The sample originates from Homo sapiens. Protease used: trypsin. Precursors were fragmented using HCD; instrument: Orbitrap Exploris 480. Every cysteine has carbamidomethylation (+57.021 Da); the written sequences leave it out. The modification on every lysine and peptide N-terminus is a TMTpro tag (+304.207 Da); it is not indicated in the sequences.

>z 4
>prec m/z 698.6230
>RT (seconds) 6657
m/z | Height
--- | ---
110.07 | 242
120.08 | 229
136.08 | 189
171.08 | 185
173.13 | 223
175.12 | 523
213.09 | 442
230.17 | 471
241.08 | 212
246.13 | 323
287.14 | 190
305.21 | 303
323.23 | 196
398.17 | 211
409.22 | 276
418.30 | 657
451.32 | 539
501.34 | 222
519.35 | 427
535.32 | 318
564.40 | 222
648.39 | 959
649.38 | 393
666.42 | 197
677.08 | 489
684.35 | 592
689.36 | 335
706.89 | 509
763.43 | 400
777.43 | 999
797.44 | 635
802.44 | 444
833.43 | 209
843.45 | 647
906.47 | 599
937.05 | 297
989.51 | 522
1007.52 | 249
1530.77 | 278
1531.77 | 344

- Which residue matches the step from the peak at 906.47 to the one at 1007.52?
  The gap equals 101.05 and corresponds to threonine (T), which has a residue mass of 101.05.

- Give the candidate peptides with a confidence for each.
  LTEEETVCLDLDKVEAYR (confident)

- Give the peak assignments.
  777.43 = b4, 648.39 = b3, 418.30 = b1, 843.45 = y11++, 906.47 = b5, 175.12 = y1, 989.51 = b6-H2O, 706.89 = y9++, 519.35 = b2, 763.43 = y10++, 649.38 = y8++, 535.32 = y6++, 305.21 = whole tag, 409.22 = y3, 1007.52 = b6, 501.34 = b2-H2O, 136.08 = imm Y

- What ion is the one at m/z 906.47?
  The peak at m/z 906.47 belongs to b5, i.e. the first 5 residues (LTEEE), charge 1+.

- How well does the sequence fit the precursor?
  The expected m/z is 698.6224, making the error +0.8 ppm.

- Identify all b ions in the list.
  b1, b2, b3, b4, b5 and b6.